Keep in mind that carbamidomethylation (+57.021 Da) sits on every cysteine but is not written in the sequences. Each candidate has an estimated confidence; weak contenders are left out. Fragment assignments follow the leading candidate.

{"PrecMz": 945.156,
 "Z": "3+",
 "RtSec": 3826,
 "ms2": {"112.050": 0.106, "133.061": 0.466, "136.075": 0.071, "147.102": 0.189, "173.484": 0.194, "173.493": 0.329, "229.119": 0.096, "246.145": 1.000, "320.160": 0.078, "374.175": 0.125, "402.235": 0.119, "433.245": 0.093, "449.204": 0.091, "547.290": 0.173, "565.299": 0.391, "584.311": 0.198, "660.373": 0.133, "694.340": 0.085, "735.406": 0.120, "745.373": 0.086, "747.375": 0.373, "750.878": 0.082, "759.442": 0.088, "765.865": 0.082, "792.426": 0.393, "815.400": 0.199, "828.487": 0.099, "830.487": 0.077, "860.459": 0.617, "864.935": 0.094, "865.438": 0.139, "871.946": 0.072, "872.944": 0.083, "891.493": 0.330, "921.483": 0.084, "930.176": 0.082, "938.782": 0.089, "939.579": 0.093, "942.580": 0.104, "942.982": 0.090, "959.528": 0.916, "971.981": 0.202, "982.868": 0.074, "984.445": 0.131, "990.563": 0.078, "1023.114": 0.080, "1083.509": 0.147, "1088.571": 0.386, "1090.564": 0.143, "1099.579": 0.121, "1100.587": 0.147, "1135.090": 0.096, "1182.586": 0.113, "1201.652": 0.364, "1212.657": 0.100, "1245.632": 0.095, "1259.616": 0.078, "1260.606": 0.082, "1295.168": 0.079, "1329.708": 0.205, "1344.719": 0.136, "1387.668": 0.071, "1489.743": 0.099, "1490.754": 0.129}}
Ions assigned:
133.061,y1+ +N
246.145,y2+ +L
402.235,y4+ +GV
565.299,y5+ +Y
735.406,y7+ +GI
792.426,y8+ +G
891.493,y9+ +V
990.563,y10+ +V
1344.719,y13+ +PEQ
374.175,b3+ +LME
584.311,b5+ +PI
747.375,b6+ +Y
860.459,b7+ +L
959.528,b8+ +V
1088.571,b9+ +E
1201.652,b10+ +I
1329.708,b11+ +Q
1489.743,b12+ +C
229.119,y2-NH3+
320.160,internal YGV
433.245,internal IYGV
136.075,Imm-Y
1490.754,b12+ M+1
What it could be:
1. LMEPIYLVEIQCPEQVVGGIYGVLN: 99%
Elemental formula: C129H205N29O38S2 | Calculated mass: 2832.4442 Da | Intensity explained: 59% | Backbone bonds with an ion: 17 of 24 | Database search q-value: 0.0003 | Organism: Homo sapiens | Observed mass: 2832.446 Da | Order taken from the database: L1-E3, P4-I5, P13-Q15, G19-I20, G22-V23

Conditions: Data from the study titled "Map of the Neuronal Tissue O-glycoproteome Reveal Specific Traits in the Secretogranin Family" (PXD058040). The analysed material came from Homo sapiens. Experimental condition: strain: SH-SY5Y; material: conditioned culture medium (secretome); genotype: wild type; medium: serum-free RPMI. The digest was prepared with trypsin. Measured on Orbitrap Fusion (HCD).